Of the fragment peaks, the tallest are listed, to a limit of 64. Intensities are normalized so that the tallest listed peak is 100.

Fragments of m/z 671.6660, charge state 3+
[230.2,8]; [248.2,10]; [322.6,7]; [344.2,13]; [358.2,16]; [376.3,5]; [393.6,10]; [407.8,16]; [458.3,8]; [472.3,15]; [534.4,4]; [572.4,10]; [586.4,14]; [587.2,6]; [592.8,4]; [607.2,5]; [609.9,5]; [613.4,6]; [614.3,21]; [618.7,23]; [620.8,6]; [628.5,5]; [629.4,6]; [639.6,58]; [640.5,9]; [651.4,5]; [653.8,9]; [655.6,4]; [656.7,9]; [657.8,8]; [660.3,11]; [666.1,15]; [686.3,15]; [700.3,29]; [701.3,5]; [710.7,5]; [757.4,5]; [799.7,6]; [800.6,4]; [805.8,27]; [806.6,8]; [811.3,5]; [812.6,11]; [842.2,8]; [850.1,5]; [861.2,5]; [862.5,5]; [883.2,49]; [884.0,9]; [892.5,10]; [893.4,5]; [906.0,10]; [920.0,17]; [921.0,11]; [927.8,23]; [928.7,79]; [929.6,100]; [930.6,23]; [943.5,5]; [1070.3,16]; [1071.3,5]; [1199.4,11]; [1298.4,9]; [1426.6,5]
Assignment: (+229.16)-K(+229.16)GAVEC(+125.05)C(+125.05)PNC(+125.05)R
Match confidence: secure, 99%
Mods: a TMT 6/10/11-plex tag on the N-terminus, a TMT 6/10/11-plex tag on K1, N-ethylmaleimide on C6, N-ethylmaleimide on C7 and N-ethylmaleimide on C10
Monoisotopic mass: 2011.9684 Da
Explained intensity: 26%
Bond coverage: 8 of 10
Taxon: Mus musculus
Annotated peaks:
ion	m/z
b3 2+	358.2
b4 2+	407.8
b5 2+	472.3
b6 2+	586.4
y4	614.3
parent-H2O 3+	666.1
b7 2+	700.3
b9 2+	805.8
y5	842.2
b10 2+	920.0
b5	943.5
y6	1070.3
y6 isotope	1071.3
y7	1199.4
y8	1298.4
y10	1426.6

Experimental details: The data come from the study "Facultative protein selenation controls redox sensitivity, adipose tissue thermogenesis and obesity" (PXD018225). The sample material stems from Mus musculus. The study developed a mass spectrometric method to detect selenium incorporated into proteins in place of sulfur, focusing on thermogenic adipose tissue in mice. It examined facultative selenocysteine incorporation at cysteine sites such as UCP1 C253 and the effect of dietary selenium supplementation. Digestion protease: trypsin. Spectra were recorded on LTQ Orbitrap Velos using CID fragmentation. The fragment scans are low resolution (about ±0.5 m/z).